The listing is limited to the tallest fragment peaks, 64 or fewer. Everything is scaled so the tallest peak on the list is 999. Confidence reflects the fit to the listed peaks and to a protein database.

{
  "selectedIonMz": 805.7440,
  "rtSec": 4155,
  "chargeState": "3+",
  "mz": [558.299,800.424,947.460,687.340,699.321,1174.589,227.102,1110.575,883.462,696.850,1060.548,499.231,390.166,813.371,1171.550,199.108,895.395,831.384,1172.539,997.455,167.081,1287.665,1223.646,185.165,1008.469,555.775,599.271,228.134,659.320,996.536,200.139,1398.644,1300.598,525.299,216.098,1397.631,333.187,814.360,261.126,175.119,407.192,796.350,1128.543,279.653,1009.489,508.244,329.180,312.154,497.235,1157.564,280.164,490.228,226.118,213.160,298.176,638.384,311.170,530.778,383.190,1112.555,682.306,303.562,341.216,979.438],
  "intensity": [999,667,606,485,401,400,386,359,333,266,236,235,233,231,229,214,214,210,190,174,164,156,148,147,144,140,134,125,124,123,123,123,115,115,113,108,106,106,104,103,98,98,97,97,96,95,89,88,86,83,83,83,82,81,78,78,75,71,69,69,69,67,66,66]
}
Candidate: QSLADTTNPSLINIM[+15.9949]IEPQGTR
Conf.: 99%
Chemical formula: C101H171N29O37S
Calculated mass: 2414.2111 Da
Precursor mass error: -0.4 ppm
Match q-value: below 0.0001
Protein: 2-hydroxyacyl-CoA lyase 1 (HACL1, F1MVP8)
Species: Bos taurus
Matched peaks:
175.12	y1
199.11	internal EP-28
200.14	internal IN-28
216.10	b2
226.12	internal PQ
227.10	internal EP
228.13	internal IN
261.13	internal IM[+15.9949]
279.65	y5(2+)
280.16	internal PSL-18
298.18	internal PSL
311.17	b3-18
312.15	b3-17
329.18	b3
333.19	y3
341.22	internal LIN
383.19	b4-17
390.17	internal M[+15.9949]IE
497.24	b5-18
525.30	internal PSLIN
530.78	y9(2+)
558.30	y5
599.27	b6-17
638.38	internal PSLINI
687.34	y6
800.42	y7
813.37	b8-18
814.36	b8-17
831.38	b8
883.46	y8-64
947.46	y8
997.46	b10-18
1060.55	y9
1128.54	b11
1157.56	y10-17
1174.59	y10
1287.67	y11
Likely also present: VLPEYLSNWTMEK (2+, m/z 805.40): b2 213.16, y3 407.19, y4 508.24, y7 895.40, y9 1171.55, y11 1397.63

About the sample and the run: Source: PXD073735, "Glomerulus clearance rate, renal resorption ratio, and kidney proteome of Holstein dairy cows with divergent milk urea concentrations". Sampled organism(s): Bos taurus. The sample: strain: German Holstein; material: kidney cortex and medulla; medium: total mixed ration, 15% crude protein. The proteins had been digested by trypsin. The mass spectrometer was Q Exactive HF.